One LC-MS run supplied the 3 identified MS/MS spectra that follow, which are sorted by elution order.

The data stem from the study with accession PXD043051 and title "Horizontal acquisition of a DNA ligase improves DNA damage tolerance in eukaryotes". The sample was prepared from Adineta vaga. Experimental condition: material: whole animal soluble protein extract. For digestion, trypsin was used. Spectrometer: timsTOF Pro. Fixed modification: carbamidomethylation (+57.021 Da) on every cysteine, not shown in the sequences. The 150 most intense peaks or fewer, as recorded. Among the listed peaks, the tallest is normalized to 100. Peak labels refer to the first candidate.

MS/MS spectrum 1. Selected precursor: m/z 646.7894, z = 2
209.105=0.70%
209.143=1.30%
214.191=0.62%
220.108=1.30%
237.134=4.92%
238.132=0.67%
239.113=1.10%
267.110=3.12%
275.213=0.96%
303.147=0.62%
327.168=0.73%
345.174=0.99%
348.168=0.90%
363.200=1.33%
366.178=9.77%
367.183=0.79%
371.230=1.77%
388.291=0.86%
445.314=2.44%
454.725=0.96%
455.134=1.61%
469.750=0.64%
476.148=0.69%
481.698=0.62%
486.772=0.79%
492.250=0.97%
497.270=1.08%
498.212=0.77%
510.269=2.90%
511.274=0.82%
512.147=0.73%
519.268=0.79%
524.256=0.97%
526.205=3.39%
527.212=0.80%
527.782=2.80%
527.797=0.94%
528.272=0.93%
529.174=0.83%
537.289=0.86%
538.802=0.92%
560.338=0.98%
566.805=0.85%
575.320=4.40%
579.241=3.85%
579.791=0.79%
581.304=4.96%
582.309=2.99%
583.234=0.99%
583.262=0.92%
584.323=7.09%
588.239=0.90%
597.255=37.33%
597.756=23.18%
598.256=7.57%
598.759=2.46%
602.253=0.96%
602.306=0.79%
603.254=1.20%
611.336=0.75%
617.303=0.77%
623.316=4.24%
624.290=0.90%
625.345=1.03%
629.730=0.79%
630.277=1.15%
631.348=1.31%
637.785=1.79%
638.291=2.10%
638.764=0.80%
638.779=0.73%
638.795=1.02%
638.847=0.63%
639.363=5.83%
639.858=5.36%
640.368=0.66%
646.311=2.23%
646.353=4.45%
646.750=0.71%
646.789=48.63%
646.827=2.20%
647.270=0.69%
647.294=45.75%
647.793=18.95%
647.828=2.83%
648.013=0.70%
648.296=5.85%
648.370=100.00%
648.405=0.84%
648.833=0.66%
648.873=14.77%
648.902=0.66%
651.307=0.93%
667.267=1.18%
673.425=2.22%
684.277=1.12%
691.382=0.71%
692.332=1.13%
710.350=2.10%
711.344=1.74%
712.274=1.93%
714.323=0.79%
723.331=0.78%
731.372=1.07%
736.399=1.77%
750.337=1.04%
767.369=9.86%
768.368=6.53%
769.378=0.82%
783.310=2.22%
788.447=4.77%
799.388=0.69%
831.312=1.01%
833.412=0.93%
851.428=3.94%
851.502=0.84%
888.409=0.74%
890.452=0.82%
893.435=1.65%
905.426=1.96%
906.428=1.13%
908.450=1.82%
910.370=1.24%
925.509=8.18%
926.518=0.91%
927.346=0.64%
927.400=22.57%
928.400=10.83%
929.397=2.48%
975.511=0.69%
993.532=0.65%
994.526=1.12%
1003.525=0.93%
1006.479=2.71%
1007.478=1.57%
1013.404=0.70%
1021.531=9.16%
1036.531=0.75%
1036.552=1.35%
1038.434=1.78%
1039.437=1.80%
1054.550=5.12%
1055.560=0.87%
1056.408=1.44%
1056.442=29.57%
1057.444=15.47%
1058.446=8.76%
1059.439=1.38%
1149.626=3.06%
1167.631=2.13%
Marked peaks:
363.200,y3
510.269,y4
581.304,y5
710.350,y6
767.369,y7
927.400,y8
1056.442,y9
597.255,y10 2+
237.134,b2
366.178,b3
526.205,b4
583.234,b5
712.274,b6
783.310,b7
692.332,y6-H2O
750.337,y7-NH3
910.370,y8-NH3
1038.434,y9-H2O
348.168,b3-H2O
209.143,a2
498.212,a4
684.277,a6
637.785,prec-H2O 2+
646.789,prec 2+
239.113,int HE-CO
267.110,int HE
476.148,int ECGE
367.183,b3 M+1
511.274,y4 M+1
527.212,b4 M+1
582.309,y5 M+1
597.756,y10 2+ M+1
598.256,y10 2+ M+2
598.759,y10 2+ M+3
638.291,prec-H2O 2+ M+1
638.795,prec-H2O 2+ M+2
647.294,prec 2+ M+1
647.793,prec 2+ M+2
648.296,prec 2+ M+3
768.368,y7 M+1
769.378,y7 M+2
928.400,y8 M+1
929.397,y8 M+2
1039.437,y9-H2O M+1
1057.444,y9 M+1
1058.446,y9 M+2
Match: VHECGEAFTSR (confidence 99%)
Error: +2.1 ppm; Cleavages seen: 8 of 10

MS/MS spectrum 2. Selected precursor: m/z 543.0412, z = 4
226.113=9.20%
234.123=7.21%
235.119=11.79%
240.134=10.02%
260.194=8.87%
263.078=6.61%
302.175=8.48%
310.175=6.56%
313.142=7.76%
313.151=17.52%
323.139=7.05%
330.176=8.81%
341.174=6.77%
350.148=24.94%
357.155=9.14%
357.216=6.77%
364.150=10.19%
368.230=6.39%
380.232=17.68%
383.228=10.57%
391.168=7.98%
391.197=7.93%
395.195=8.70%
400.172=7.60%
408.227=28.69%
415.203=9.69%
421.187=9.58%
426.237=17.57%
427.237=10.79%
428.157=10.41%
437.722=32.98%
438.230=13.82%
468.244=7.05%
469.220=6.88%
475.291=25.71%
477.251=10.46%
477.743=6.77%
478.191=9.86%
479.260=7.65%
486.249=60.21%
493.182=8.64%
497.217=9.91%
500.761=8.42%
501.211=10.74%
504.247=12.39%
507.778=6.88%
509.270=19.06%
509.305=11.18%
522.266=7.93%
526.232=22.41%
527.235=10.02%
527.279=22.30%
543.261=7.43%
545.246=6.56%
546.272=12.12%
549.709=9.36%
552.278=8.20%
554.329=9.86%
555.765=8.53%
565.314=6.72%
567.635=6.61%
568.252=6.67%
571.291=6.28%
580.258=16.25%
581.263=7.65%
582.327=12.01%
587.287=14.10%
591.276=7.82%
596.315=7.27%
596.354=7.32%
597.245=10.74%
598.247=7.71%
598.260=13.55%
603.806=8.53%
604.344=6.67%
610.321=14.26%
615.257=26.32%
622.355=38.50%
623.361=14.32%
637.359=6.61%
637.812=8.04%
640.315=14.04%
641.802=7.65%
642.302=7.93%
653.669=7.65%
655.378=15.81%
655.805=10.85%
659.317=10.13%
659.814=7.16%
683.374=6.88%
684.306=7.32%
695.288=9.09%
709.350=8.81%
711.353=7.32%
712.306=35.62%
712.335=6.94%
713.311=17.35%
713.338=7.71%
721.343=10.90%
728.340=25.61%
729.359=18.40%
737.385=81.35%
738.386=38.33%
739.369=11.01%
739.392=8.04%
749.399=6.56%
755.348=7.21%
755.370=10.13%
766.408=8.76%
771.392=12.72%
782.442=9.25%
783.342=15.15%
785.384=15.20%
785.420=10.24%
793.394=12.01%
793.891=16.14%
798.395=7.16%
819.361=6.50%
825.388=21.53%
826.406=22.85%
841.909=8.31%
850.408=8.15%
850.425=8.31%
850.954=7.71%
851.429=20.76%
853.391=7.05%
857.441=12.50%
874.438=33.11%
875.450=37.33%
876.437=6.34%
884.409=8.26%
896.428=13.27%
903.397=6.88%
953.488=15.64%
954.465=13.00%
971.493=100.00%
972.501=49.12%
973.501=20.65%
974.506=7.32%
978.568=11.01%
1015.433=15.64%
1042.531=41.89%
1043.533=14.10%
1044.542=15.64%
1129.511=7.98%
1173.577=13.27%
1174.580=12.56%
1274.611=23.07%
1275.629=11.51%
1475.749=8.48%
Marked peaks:
260.194,y2
475.291,y4
622.355,y5
737.385,y6
874.438,y7
437.722,y7 2+
971.493,y8
486.249,y8 2+
1042.531,y9
1173.577,y10
587.287,y10 2+
1274.611,y11
637.812,y11 2+
850.425,y15 2+
782.442,b7
357.216,y3-NH3
604.344,y5-H2O
953.488,y8-H2O
954.465,y8-NH3
477.251,y8-H2O 2+
477.743,y8-NH3 2+
729.359,y13-NH3 2+
793.394,y14-NH3 2+
841.909,y15-NH3 2+
978.568,b9-H2O
313.151,int PQS
350.148,int PHD
364.150,int DFT
426.237,int PQSI
478.191,int DFTN
497.217,int PHDF
501.211,int HDFT
527.279,int PQSIT
598.260,int PHDFT
712.306,int PHDFTN
427.237,int PQSI M+1
623.361,y5 M+1
713.311,int PHDFTN M+1
738.386,y6 M+1
739.392,y6 M+2
793.891,y14-NH3 2+ M+1
972.501,y8 M+1
973.501,y8 M+2
974.506,y8 M+3
1043.533,y9 M+1
1044.542,y9 M+2
1174.580,y10 M+1
Match: LVEKPQSITMAPHDFTNIK (confidence 99%)
Error: +2.6 ppm; Cleavages seen: 11 of 18

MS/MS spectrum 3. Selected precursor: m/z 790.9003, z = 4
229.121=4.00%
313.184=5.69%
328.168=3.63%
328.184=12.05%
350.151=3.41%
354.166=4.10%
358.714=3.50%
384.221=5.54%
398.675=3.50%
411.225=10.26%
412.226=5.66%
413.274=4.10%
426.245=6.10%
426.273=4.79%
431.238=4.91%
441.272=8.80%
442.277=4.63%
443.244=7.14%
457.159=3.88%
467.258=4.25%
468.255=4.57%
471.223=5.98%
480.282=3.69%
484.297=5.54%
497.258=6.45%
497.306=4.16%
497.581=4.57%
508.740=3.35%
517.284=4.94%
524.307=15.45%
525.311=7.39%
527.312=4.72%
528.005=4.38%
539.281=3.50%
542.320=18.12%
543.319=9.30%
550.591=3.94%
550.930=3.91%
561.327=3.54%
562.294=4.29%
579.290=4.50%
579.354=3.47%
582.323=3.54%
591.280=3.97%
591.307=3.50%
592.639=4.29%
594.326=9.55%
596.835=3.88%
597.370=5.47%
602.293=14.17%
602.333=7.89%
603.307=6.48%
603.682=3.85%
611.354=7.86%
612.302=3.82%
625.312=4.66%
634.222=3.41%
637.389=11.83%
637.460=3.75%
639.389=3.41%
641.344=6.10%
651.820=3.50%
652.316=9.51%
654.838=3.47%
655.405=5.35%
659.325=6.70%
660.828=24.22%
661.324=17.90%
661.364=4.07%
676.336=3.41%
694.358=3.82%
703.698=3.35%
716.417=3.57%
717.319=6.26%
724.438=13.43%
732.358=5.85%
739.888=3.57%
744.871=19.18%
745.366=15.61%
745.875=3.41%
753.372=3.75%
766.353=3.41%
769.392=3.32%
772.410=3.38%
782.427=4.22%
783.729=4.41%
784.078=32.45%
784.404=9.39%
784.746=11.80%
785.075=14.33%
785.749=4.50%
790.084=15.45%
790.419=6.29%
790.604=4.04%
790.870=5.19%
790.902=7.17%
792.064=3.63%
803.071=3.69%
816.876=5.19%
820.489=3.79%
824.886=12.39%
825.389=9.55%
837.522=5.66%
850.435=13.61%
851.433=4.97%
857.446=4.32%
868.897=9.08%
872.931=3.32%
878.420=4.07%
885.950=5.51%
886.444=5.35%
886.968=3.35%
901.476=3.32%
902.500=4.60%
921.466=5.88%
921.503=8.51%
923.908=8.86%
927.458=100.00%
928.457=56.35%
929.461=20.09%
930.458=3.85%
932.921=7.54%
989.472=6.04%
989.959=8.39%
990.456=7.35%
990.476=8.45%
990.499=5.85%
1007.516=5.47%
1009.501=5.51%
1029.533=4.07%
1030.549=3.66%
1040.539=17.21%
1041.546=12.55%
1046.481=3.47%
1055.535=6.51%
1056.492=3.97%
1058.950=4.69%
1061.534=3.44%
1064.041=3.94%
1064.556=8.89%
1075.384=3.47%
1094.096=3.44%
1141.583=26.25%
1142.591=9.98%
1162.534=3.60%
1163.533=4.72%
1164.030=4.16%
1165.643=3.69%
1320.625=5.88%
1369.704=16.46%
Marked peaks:
497.258,y4
625.312,y5
753.372,y6
850.435,y7
921.466,y8
612.302,y11 2+
1320.625,y12
660.828,y12 2+
744.871,y14 2+
824.886,y15 2+
932.921,y17 2+
989.472,y18 2+
1162.534,y21 2+
313.184,b3
426.273,b4
497.306,b5
611.354,b6
724.438,b7
837.522,b8
990.476,y9-H2O
651.820,y12-H2O 2+
652.316,y12-NH3 2+
923.908,y17-H2O 2+
1046.481,y19-NH3 2+
480.282,b5-NH3
594.326,b6-NH3
820.489,b8-NH3
1165.643,b11-H2O
790.902,prec 4+
471.223,int PNTSA
661.324,y12 2+ M+1
745.366,y14 2+ M+1
745.875,y14 2+ M+2
825.389,y15 2+ M+1
851.433,y7 M+1
Match: LQALANIINTMIESCPAPNTSAPQQGQHR (confidence 99%)
Error: +5.3 ppm; Cleavages seen: 17 of 28
Further peaks fit a co-eluting peptide: IVDITLPLDYYTR, charge 2, m/z 791.43; its peaks: b4 441.272, b5 542.320, y4 602.293, b6 655.405, y5 717.319, y7 927.458, y8 1040.539, y11 1369.704